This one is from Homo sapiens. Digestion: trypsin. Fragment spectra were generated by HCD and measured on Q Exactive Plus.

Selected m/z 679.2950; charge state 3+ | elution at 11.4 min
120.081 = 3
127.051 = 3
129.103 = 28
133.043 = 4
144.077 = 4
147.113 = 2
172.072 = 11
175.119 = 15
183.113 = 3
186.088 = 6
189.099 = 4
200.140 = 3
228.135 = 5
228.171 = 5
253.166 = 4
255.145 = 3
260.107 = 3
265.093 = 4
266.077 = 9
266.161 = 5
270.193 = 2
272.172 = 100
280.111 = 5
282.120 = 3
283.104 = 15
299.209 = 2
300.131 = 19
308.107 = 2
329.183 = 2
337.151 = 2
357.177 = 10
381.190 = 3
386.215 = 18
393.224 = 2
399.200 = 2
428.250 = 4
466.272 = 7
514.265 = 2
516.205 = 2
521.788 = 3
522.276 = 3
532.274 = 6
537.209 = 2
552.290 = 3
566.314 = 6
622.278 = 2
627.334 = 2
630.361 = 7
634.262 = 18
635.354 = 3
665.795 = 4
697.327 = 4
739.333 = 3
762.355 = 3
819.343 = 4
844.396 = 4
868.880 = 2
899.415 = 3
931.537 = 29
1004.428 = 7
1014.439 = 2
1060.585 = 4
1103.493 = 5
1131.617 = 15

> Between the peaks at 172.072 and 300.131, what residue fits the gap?
The gap amounts to 128.059; the matching residue is glutamine (Q) at residue mass 128.059.

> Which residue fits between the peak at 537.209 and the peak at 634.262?
The peaks are 97.053 apart, matching proline (P) with residue mass 97.053.

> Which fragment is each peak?
175.119 -> y(1) +R; 272.172 -> y(2) +P; 386.215 -> y(3) +N; 537.209 -> y(4) +C[Trioxidation]; 634.262 -> y(5) +P; 762.355 -> y(6) +K; 899.415 -> y(7) +H; 1014.439 -> y(8) +D; 622.278 -> y(10)++ +TQ; 665.795 -> y(11)++ +S; 739.333 -> y(12)++ +F; 819.343 -> y(13)++ +C[Carbamidomethyl]; 868.880 -> y(14)++ +V; 172.072 -> b(2) +NG; 300.131 -> b(3) +Q; 399.200 -> b(4) +V; 255.145 -> y(2)-NH3; 282.120 -> b(3)-H2O; 283.104 -> b(3)-NH3; 381.190 -> b(4)-H2O; 1004.428 -> b(9)-H2O; 144.077 -> a(2); 186.088 -> internal-GQ; 200.140 -> internal-QV-CO; 228.135 -> internal-QV; 260.107 -> internal-VC[Carbamidomethyl]; 266.161 -> internal-HK; 280.111 -> internal-C[Carbamidomethyl]F-CO; 308.107 -> internal-C[Carbamidomethyl]F; 120.081 -> Imm-F; 133.043 -> Imm-C(cam)

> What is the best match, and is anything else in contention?
NGQVC[Carbamidomethyl]FSTQDHKPC[Trioxidation]NPR
How sure: 90%